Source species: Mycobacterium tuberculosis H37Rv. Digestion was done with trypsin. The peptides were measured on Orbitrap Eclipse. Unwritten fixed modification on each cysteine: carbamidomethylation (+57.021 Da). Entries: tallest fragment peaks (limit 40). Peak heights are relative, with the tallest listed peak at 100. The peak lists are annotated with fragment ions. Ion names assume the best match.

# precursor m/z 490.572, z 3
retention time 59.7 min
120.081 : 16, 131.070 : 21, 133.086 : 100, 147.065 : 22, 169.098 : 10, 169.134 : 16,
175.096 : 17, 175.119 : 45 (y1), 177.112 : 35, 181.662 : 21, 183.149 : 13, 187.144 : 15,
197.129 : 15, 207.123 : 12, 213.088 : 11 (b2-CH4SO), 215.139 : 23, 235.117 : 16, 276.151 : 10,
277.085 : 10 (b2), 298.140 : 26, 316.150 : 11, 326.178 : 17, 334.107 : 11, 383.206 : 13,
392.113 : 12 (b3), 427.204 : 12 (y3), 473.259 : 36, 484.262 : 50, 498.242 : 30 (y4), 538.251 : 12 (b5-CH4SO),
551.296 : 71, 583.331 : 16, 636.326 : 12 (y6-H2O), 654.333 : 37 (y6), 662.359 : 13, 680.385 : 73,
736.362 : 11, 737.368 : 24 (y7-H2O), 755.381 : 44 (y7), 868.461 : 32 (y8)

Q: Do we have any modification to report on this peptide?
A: Yes, as follows: oxidation on M1.

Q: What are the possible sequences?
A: M[Oxidation]EDPILTGVAHDR
ID confidence: 0.99

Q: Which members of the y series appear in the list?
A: y1, y3, y4, y6, y7 and y8.

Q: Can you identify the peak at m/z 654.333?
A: The peak at m/z 654.333 is the ion y6, which here means the last 6 residues (GVAHDR), charge 1+.

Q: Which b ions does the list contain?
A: b2 and b3.